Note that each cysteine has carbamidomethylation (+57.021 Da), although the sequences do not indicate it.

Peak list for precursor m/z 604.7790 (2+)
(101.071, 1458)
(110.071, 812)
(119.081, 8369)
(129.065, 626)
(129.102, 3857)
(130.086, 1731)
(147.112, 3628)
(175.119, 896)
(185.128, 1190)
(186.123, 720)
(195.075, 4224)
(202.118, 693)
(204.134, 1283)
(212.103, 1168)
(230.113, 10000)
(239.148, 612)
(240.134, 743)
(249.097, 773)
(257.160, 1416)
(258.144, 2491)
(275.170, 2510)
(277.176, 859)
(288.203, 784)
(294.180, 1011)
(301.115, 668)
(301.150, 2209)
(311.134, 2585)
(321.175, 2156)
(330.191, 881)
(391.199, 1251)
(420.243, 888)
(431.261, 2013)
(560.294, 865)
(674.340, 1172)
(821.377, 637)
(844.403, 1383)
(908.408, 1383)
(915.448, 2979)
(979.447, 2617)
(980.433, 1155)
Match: TQASM(ox)NEGVQK - 0.99
Modified residues: oxidation on M5
Mass error: -5.7 ppm
Intensity explained: 56%
Measured neutral mass: 1207.543 Da
Order not fixed by the main ion series: T1-Q2, N6-E7, G8-V9
Ion assignments:
(101.071, 1458) [imm. Q]
(110.071, 812) [n/a]
(119.081, 8369) [n/a]
(129.065, 626) [n/a]
(129.102, 3857) [y1-H2O]
(130.086, 1731) [y1-NH3]
(147.112, 3628) [y1]
(175.119, 896) [n/a]
(185.128, 1190) [n/a]
(186.123, 720) [n/a]
(195.075, 4224) [n/a]
(202.118, 693) [a2]
(204.134, 1283) [n/a]
(212.103, 1168) [b2-H2O]
(230.113, 10000) [b2]
(239.148, 612) [n/a]
(240.134, 743) [n/a]
(249.097, 773) [n/a]
(257.160, 1416) [y2-H2O]
(258.144, 2491) [y2-NH3]
(275.170, 2510) [y2]
(277.176, 859) [n/a]
(288.203, 784) [n/a]
(294.180, 1011) [n/a]
(301.115, 668) [NEG internal]
(301.150, 2209) [b3]
(311.134, 2585) [n/a]
(321.175, 2156) [n/a]
(330.191, 881) [n/a]
(391.199, 1251) [n/a]
(420.243, 888) [n/a]
(431.261, 2013) [y4]
(560.294, 865) [n/a]
(674.340, 1172) [y6]
(821.377, 637) [y7]
(844.403, 1383) [n/a]
(908.408, 1383) [y8]
(915.448, 2979) [y9-CH4SO]
(979.447, 2617) [y9]
(980.433, 1155) [n/a]

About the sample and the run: Protease: trypsin. MS instrument: Q Exactive | fragmentation: HCD.